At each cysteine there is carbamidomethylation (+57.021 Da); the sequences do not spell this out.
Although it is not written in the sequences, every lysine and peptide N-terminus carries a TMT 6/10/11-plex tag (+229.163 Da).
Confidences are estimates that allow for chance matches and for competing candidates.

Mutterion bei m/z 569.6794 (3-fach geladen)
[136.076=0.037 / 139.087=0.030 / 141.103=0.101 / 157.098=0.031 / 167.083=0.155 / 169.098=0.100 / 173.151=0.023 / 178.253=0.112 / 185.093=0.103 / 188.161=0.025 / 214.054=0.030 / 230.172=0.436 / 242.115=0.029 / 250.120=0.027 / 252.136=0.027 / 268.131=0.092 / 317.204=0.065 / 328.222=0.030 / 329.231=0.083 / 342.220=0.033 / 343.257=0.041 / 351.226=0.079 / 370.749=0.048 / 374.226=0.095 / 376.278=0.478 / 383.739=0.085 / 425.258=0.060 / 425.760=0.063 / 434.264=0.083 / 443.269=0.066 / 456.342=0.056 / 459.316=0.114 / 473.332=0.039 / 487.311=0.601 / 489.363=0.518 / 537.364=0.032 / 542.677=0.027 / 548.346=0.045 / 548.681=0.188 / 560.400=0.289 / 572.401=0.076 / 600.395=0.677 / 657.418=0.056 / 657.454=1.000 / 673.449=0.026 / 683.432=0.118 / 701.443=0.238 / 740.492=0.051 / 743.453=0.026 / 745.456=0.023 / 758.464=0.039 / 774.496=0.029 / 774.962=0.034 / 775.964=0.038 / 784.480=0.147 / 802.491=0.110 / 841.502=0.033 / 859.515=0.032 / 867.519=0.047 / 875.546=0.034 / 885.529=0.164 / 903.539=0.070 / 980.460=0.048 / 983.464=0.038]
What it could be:
#1 SGLLTTTM[+15.9949]PALK (prob. 0.99)
Modified residues: oxidation on M8; Bond coverage: 11 of 11; Termini: one end was not made by the enzyme
Ions assigned:
ion	m/z
y1 +K	376.278
y2 +L	489.363
y3 +A	560.400
y4 +P	657.454
y4 2+	329.231
b1 +S	317.204
b2 +G	374.226
b3 +L	487.311
b4 +L	600.395
b5 +T	701.443
b6 +T	802.491
b7 +T	903.539
y5-CH4SO	740.492
b5-H2O	683.432
b6-H2O	784.480
b7-H2O	885.529
a3	459.316
a4	572.401
a5	673.449
a6	774.496
a7	875.546
parent-CH4SO 3+	548.346
int. PA-CO	141.103
int. PA	169.098
int. LLT	328.222
whole tag	230.172

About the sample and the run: The sample is from Desulfitobacterium hafniense DCB-2. Sample conditions: strain: DCB-2; material: cells; extract: OFF-Gel peptide fraction; fraction: 12. The proteins underwent trypsin digestion. Instrument: Orbitrap Fusion Lumos; fragmentation: HCD.